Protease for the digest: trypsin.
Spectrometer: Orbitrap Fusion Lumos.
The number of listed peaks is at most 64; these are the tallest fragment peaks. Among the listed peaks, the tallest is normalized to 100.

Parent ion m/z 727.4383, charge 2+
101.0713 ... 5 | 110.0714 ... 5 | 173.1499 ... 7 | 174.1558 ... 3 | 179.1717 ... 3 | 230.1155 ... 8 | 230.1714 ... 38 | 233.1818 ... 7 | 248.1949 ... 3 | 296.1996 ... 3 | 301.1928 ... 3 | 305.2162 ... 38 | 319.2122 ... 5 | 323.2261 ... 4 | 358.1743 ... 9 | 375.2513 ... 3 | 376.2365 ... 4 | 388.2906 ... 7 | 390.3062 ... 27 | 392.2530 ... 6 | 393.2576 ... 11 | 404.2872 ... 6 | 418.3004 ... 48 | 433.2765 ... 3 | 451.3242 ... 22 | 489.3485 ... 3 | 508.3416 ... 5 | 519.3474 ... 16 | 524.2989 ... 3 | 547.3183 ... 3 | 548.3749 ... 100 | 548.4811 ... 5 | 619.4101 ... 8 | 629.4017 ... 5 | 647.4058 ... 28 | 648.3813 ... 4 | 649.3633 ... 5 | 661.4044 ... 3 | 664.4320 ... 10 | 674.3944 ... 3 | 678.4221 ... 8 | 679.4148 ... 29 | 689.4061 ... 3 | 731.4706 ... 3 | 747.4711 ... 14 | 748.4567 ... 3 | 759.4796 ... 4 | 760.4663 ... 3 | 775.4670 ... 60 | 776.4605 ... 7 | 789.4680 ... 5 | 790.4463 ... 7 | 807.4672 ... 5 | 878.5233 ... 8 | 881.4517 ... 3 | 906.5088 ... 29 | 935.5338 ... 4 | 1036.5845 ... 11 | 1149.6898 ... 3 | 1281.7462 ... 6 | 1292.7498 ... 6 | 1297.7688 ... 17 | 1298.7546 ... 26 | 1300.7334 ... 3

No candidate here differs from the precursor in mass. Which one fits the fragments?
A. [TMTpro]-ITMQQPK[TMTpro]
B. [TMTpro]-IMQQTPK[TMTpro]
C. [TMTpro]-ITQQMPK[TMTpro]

[TMTpro]-ITQQMPK[TMTpro], choice C.

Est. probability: 0.99
What each peak is: 548.37 (y2), 775.47 (b4), 418.30 (b1), 305.22 (whole tag), 679.41 (y3), 906.51 (b5), 647.41 (b3), 390.31 (a1), 451.32 (y1), 519.35 (b2), 747.47 (a4), 1036.58 (y6), 358.17 (internal TQQ), 230.12 (internal TQ), 619.41 (a3), 790.45 (y4-NH3), 789.47 (y4-H2O), 629.40 (b3-H2O), 807.47 (y4), 101.07 (Imm-Q), 935.53 (y5), 661.40 (y3-H2O)